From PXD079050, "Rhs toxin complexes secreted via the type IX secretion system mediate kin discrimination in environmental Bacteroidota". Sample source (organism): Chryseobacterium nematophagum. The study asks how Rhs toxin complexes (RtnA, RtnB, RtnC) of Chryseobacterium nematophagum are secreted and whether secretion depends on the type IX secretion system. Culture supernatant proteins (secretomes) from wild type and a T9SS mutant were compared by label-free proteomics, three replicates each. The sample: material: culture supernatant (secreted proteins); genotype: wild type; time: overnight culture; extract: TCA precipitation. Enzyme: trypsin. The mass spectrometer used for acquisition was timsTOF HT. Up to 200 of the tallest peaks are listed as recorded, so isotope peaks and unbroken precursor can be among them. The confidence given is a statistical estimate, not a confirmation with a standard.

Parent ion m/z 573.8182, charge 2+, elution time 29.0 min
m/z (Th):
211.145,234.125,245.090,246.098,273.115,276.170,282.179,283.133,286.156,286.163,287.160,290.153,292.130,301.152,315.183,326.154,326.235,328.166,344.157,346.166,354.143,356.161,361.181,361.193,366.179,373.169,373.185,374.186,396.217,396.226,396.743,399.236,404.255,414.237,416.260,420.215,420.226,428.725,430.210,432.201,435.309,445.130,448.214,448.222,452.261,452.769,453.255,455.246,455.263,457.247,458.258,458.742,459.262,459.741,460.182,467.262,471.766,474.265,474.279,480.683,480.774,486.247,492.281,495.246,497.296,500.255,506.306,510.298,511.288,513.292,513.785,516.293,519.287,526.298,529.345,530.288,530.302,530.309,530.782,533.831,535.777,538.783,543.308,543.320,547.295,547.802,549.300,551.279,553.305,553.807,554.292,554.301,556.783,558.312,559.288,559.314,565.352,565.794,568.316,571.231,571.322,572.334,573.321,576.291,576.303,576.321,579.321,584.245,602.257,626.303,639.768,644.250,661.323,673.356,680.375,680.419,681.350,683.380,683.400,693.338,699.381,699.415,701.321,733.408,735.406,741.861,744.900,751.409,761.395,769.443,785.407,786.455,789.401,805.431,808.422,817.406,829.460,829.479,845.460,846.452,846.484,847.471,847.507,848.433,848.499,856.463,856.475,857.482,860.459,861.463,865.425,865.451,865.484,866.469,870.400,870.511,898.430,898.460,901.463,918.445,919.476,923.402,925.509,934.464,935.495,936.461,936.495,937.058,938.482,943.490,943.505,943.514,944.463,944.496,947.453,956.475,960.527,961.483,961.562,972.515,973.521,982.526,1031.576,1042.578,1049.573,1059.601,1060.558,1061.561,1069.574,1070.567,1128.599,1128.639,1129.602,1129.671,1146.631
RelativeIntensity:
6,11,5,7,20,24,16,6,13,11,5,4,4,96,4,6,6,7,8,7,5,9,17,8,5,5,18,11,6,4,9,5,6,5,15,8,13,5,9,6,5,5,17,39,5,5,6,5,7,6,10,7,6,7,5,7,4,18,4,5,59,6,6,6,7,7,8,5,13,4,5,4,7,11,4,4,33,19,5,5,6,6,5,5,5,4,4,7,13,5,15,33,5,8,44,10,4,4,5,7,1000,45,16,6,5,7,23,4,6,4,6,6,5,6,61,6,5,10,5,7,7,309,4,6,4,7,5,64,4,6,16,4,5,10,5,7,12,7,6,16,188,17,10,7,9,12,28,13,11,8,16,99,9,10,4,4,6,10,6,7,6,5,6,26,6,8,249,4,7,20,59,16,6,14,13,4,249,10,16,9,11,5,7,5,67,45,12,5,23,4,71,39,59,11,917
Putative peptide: SVNFKPLADR (99%)
Modifications: none
Chemical formula: C51H83N15O15
Monoisotopic mass: 1145.6193 Da
Precursor error: +2.2 ppm
Explained intensity: 62%
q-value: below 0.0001
Organism: Chryseobacterium nematophagum
Neutral mass: 1145.622 Da
Peak annotations: 571.322 [y5], 1146.631 [precursor], 699.415 [y6], 960.527 [y8], 846.484 [y7], 301.152 [b3], 480.774 [y8 2+], 943.505 [y8-NH3], 1059.601 [y9], 559.288 [b5-NH3], 448.222 [b4], 530.302 [y9 2+], 276.170 [int. FK], 273.115 [y2-NH3], 474.265 [y4], 361.181 [y3], 554.292 [y5-NH3], 553.305 [y5-H2O], 420.226 [a4], 829.460 [y7-NH3], 286.163 [y5 2+], 430.210 [b4-H2O], 972.515 [b9], 344.157 [y3-NH3], 558.312 [b5-H2O], 576.321 [b5], 211.145 [int. PL], 673.356 [b6], 457.247 [y4-NH3], 1042.578 [y9-NH3], 786.455 [b7], 471.766 [y8-H2O 2+]